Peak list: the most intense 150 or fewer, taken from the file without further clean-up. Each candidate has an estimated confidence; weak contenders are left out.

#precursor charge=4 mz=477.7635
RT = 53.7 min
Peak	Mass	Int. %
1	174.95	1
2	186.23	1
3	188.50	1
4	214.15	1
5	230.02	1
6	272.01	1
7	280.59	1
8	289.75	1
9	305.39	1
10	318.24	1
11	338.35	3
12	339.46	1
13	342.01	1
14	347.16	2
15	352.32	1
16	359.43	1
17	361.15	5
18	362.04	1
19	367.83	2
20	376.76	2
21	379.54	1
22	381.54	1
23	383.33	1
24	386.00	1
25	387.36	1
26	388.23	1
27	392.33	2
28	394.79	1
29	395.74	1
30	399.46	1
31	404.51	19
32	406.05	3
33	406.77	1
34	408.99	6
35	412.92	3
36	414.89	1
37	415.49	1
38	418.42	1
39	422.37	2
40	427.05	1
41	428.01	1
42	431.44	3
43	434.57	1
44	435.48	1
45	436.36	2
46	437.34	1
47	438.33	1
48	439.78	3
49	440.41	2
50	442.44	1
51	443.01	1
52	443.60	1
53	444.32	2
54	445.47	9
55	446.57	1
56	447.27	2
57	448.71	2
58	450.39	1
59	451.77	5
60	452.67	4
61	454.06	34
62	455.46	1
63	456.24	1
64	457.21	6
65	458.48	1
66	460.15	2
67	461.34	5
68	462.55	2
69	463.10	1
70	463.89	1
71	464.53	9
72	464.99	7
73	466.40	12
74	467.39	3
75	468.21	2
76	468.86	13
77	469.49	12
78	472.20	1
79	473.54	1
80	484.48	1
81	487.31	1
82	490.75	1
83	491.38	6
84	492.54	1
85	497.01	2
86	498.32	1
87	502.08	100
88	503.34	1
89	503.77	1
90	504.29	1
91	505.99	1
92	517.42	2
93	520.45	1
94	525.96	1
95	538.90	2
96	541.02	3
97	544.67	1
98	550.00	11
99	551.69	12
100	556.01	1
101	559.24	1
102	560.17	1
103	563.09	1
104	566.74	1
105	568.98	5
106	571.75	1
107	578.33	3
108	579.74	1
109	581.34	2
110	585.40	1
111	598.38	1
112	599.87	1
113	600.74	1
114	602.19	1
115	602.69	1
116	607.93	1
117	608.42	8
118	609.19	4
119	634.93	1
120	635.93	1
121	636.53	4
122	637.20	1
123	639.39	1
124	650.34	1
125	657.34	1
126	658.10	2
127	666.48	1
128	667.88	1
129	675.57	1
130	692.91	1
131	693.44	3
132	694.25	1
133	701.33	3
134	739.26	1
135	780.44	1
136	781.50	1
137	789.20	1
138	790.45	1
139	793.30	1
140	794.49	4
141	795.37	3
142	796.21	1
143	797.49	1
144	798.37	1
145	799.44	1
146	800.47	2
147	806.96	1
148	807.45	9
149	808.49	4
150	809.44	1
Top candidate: (tmtpro)-VSSDNVADLHDK(tmtpro)
ID confidence: 98%
Formula: C69[13C]14H136N18[15N]4O28
Precursor mass error: +0.2 ppm
Intensity explained: 46%
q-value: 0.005
Taxon: Mus musculus
Precursor neutral mass: 1907.025 Da
Matched peaks: y5²⁺ = 466.40 | y6²⁺ = 502.08 | y7²⁺ = 551.69 | y8²⁺ = 608.42 | b2 = 491.38 | b3 = 578.33 | b4 = 693.44 | b5 = 807.45 | b6²⁺ = 454.06 | b1 or b5²⁺ = 404.51 | b2+i = 492.54 | b4+i = 694.25 | b5+i = 808.49

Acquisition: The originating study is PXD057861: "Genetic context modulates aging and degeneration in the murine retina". Biological source: Mus musculus. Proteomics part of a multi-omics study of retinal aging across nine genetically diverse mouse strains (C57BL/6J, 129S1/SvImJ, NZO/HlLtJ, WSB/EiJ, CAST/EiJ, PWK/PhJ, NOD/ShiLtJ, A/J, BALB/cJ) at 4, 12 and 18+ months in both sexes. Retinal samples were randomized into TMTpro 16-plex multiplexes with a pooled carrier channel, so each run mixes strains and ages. Sample conditions: material: retina; mixed conditions: nine mouse strains at 4, 12 and 18 months, both sexes, plus pooled carrier channel. Cleavage enzyme: trypsin. Precursors were fragmented using CID; instrument: Orbitrap Eclipse. Fragment m/z values are accurate only to about 0.5.